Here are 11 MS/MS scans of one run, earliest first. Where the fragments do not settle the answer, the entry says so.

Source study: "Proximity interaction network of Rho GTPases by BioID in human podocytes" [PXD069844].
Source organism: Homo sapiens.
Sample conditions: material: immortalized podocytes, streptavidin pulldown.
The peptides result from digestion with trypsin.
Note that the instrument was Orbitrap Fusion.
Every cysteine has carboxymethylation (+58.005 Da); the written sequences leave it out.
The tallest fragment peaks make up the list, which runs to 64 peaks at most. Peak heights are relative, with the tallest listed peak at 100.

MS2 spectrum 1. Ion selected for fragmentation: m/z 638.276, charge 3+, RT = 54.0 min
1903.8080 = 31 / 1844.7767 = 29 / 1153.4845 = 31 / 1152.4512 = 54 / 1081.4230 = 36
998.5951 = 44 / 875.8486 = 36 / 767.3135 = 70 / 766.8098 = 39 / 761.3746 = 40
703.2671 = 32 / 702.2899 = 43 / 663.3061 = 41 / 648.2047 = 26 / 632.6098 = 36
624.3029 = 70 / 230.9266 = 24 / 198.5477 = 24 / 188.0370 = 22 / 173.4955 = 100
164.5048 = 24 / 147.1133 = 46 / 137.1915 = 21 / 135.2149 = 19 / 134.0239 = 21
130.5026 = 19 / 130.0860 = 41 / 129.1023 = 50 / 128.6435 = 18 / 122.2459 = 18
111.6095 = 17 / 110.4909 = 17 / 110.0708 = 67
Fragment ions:
  147.11 y1
  624.30 y5
  663.31 b5
  1081.42 b8
  1152.45 b9
  702.29 b11 2+
  766.81 b12 2+
  129.10 y1-H2O
  130.09 y1-NH3
  632.61 parent-NH3 3+
  110.07 Imm-H
  767.31 b12 2+ 13C
Interpretation: TFREEQCEAHNEFSK
Match probability: 99%
Not ruled out: -
Calculated mass: 1911.8057 Da

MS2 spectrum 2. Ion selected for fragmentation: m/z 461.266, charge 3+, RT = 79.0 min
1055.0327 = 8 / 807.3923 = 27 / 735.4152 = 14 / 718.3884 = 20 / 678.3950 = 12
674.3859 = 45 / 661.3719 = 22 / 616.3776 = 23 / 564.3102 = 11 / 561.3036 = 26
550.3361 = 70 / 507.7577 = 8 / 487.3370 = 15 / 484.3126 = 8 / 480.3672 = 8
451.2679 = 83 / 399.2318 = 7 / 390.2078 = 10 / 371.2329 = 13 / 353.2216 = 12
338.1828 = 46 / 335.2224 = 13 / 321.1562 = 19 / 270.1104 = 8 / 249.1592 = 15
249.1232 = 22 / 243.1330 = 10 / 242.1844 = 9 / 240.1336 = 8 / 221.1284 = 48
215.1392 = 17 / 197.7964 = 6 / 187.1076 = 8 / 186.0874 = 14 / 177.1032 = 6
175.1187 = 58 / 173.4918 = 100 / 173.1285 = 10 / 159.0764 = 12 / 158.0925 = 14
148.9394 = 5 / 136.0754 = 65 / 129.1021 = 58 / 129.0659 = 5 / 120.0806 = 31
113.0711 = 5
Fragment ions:
  175.12 y1
  338.18 y2
  451.27 y3
  550.34 y4
  678.40 y5
  735.42 y6
  242.18 b2
  371.23 b3
  484.31 b4
  158.09 y1-NH3
  321.16 y2-NH3
  661.37 y5-NH3
  718.39 y6-NH3
  353.22 b3-H2O
  186.09 int GQ
  215.14 int EL-CO
  243.13 int EL
  136.08 Imm-Y
Interpretation: LKELYGQVLYR
Match probability: 99%
Not ruled out: -
Calculated mass: 1380.7765 Da

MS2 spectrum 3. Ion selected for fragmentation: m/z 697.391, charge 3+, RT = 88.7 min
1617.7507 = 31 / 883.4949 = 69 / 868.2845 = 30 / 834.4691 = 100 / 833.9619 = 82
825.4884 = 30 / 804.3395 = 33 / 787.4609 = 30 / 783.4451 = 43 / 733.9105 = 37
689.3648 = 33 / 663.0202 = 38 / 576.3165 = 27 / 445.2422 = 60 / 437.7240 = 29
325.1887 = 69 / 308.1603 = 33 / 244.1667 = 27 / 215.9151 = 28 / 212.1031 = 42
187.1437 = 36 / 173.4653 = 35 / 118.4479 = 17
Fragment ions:
  445.24 y4
  787.46 y7
  733.91 y13 2+
  783.45 y14 2+
  833.96 y15 2+
  883.49 y16 2+
  212.10 b2
  325.19 b3
  308.16 b3-NH3
  834.47 y15 2+ 13C
Interpretation: NPLVTVSDLQHVTLKPNSK
Match probability: 90%
Not ruled out: -
Calculated mass: 2089.1532 Da

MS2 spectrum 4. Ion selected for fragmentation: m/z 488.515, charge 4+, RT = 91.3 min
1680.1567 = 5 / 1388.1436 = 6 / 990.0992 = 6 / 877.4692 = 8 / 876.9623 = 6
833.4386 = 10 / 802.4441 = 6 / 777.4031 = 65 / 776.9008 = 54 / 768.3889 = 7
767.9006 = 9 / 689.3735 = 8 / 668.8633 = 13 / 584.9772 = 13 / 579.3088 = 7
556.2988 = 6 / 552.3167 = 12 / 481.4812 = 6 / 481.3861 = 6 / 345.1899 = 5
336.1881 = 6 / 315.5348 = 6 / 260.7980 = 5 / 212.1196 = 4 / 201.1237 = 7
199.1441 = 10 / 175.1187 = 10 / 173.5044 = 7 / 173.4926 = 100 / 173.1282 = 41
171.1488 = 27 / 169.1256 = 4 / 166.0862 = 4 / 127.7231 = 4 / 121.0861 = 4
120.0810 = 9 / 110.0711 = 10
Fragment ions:
  175.12 y1
  552.32 y4
  689.37 y5
  345.19 y5 2+
  802.44 y6
  668.86 y10 2+
  776.90 y12 2+
  833.44 y13 2+
  876.96 y14 2+
  584.98 y14 3+
  199.14 b2
  336.19 y5-H2O 2+
  767.90 y12-H2O 2+
  768.39 y12-NH3 2+
  171.15 a2
  110.07 Imm-H
  777.40 y12 2+ 13C
  877.47 y14 2+ 13C
Interpretation: VVSLSEYRQSLHTYLR
Match probability: 99%
Not ruled out: -
Calculated mass: 1950.0323 Da

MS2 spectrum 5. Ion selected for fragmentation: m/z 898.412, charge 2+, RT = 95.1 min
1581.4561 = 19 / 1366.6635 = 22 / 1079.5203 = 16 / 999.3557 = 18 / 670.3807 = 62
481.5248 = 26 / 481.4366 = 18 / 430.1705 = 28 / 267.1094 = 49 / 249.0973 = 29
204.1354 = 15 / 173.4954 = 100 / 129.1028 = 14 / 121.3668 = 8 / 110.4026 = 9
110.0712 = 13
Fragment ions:
  204.14 y2
  1079.52 y10
  1366.66 y13
  267.11 b2
  430.17 b3
  129.10 y1-H2O
  249.10 b2-H2O
  110.07 Imm-H
Interpretation: EHYSSLCSLSDQLAGK
Match probability: 90%
Not ruled out: -
Calculated mass: 1794.8094 Da

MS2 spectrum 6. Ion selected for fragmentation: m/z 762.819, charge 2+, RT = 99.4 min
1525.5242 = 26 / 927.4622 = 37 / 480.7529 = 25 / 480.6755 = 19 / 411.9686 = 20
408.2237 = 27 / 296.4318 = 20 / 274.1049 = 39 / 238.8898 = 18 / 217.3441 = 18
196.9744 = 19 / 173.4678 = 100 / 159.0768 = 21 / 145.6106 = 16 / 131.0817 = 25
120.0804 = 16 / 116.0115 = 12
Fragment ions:
  408.22 y3
  927.46 y7
  159.08 b2
  274.10 b3
  131.08 a2
  120.08 Imm-F
Interpretation: SADCYNEIYNFK
Match probability: 90%
Not ruled out: -
Calculated mass: 1523.6239 Da

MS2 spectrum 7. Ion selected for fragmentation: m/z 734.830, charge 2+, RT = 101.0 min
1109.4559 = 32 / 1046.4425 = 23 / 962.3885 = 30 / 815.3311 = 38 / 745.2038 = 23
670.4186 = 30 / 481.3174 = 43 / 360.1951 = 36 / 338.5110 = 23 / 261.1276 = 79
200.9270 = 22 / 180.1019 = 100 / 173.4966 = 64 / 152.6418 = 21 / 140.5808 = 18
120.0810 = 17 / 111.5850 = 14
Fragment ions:
  815.33 y7
  962.39 y8
  1109.46 y9
  261.13 b2
  360.20 b3
  120.08 Imm-F
Interpretation: LM(ox)VFFSSCM(ox)SVK
Match probability: 90%
Not ruled out: -
Calculated mass: 1467.6448 Da

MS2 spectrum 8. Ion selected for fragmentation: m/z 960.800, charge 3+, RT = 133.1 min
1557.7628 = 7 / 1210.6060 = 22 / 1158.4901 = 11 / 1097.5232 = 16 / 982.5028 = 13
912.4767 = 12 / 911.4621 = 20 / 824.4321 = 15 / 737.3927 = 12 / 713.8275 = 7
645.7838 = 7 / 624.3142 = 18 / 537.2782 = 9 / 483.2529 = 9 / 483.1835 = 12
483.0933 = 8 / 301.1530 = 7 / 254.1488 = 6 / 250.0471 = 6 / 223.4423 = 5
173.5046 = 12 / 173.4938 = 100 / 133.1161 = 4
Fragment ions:
  537.28 y4
  624.31 y5
  737.39 y6
  824.43 y7
  911.46 y8
  982.50 y9
  1097.52 y10
  1210.61 y11
  1158.49 b11
  301.15 int TAQ
Interpretation: VLSGQDDEEQGLTAQVLDASSLSFNTR
Match probability: 90%
Not ruled out: -
Calculated mass: 2879.3785 Da

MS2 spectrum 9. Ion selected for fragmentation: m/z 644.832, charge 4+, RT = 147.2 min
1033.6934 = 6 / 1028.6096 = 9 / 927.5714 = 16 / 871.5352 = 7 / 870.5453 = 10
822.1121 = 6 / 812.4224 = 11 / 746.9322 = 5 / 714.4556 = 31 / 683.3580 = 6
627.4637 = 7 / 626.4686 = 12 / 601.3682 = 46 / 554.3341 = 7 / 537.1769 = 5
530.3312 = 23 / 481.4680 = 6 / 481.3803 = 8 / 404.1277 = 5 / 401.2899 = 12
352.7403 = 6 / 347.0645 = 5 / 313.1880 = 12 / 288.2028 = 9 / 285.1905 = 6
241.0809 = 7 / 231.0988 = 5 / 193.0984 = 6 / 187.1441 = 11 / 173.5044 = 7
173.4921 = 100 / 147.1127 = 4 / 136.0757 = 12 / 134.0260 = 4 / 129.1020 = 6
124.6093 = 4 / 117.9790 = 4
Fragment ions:
  288.20 y2
  401.29 y3
  530.33 y4
  601.37 y5
  714.46 y6
  870.55 y8
  927.57 y9
  1028.61 y10
  313.19 b4
  554.33 b6
  812.42 b8
  404.13 int NCQ
  136.08 Imm-Y
Interpretation: IGAAIQEELGYNCQTGGVIAEILR
Match probability: 90%
Not ruled out: -
Calculated mass: 2575.2952 Da

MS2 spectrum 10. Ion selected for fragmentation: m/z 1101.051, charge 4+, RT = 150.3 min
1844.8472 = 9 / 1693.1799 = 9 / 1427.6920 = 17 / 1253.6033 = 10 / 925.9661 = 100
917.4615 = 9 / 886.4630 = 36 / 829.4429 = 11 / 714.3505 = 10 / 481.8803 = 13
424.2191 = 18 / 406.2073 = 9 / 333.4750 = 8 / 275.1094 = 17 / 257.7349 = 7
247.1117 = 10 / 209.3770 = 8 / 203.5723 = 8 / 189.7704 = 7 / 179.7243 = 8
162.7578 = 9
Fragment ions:
  829.44 y7
  886.46 y8
  1427.69 y13
  714.35 y13 2+
  925.97 y17 2+
  275.11 b2
  917.46 y17-NH3 2+
  247.11 a2
  424.22 int PPQT
Interpretation: CLVIDDQLNILPISSHVATM(ox)EALPPQTPDESLGPSDLELR
Match probability: 60%
Not ruled out: -

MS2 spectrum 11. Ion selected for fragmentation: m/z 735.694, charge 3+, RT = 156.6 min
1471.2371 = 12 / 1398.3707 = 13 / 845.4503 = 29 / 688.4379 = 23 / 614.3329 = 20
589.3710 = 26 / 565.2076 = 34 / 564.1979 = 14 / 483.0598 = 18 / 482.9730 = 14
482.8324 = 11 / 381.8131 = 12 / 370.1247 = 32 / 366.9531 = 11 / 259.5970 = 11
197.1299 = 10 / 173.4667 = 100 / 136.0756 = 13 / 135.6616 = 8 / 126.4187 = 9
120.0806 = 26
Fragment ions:
  589.37 y5
  688.44 y6
  614.33 y10 2+
  370.12 b3
  120.08 Imm-F
Interpretation: (pyro)-QEEFFNLSHCQLVTLISR
Match probability: 60%
Not ruled out: -